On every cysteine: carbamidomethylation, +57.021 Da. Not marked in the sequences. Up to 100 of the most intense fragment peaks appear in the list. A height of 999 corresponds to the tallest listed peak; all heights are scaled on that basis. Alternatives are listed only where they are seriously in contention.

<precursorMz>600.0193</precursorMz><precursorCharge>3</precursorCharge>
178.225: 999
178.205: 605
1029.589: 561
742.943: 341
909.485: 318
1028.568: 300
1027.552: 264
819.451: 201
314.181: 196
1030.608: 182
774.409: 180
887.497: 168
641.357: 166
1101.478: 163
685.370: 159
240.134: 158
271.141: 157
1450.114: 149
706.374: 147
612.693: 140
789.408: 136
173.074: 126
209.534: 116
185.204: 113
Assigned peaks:
* 706.374 = y7
* 819.451 = y8 +L
* 1029.589 = y10 +PL
* 742.943 = y14 2+
* 314.181 = b2 +AK(gg)
* 641.357 = b5 +VDL
Proposed peptide: AK(gg)VDLKPLLSSLSANK
Probability: 0.90
Alternative assignments: -
Modifications: a diglycine remnant of ubiquitin on K2
Share of listed intensity explained: 27%
Bond coverage: 5 of 15
Protein match: Eukaryotic translation initiation factor 4E transporter (EIF4ENIF1, Q9NRA8)
Residues: 405-420
Protein's organism: Homo sapiens
Order taken from the database: A1-K2, V3-L5, P7-L8, S10-K16

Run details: Sample origin: Homo sapiens. Recorded for this sample: strain: HEK293T; material: cells; genotype: mysterin RING finger mutant (H4014N) overexpression; extract: K-ε-GG ubiquitin remnant peptide enrichment. The peptides result from digestion with trypsin. Peptides were fragmented with HCD and the spectra were recorded on Orbitrap Fusion Lumos.